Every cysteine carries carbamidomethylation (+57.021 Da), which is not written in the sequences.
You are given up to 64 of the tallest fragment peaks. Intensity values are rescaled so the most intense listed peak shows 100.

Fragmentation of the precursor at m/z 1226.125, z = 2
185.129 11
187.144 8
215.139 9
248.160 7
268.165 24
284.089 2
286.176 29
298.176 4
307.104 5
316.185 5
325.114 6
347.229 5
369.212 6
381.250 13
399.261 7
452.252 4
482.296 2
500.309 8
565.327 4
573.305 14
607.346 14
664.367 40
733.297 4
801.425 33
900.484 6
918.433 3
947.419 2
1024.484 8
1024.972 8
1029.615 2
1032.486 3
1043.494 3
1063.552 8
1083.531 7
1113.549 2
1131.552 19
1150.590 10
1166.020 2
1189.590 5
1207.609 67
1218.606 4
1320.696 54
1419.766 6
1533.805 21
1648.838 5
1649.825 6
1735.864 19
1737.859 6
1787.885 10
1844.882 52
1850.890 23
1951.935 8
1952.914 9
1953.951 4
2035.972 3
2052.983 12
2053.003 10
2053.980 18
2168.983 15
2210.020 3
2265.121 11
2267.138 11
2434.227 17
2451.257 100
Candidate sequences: {"AITITTDSDNVIGSYVHGPYVTK": "99%"}
Elemental formula: C109H171N27O37
Calculated monoisotopic mass: 2450.2329 Da
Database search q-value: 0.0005
Protein match: Elongation factor Ts, mitochondrial (v1g215604, A7SPW6)
Protein positions: 172-194
Species: Nematostella vectensis
Neutral mass: 2450.235 Da
Peak assignments:
m/z 248.16: y2
m/z 347.23: y3
m/z 607.35: y5
m/z 664.37: y6
m/z 801.43: y7
m/z 900.48: y8
m/z 1063.55: y9
m/z 1150.59: y10
m/z 1207.61: y11
m/z 1320.70: y12
m/z 1419.77: y13
m/z 1533.81: y14
m/z 1648.84: y15
m/z 1735.86: y16
m/z 1850.89: y17
m/z 1951.94: y18
m/z 2052.98: y19
m/z 1083.53: y20^2
m/z 2267.14: y21
m/z 185.13: b2
m/z 286.18: b3
m/z 399.26: b4
m/z 500.31: b5
m/z 918.43: b9
m/z 1032.49: b10
m/z 1131.55: b11
m/z 1787.89: b17
m/z 1189.59: y11-18
m/z 2035.97: y19-17
m/z 268.17: b3-18
m/z 381.25: b4-18
m/z 482.30: b5-18
m/z 1113.55: b11-18
m/z 187.14: int IT-28
m/z 215.14: int IT
m/z 298.18: int TIT-18
m/z 316.19: int TIT
m/z 2053.98: y19 iso1

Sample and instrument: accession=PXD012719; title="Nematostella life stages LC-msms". The sample originates from Nematostella vectensis. The enzyme used for digestion was trypsin. Instrument = Q Exactive. The peak lists were processed by MaxQuant, which moves fragments of known charge to their 1+ m/z.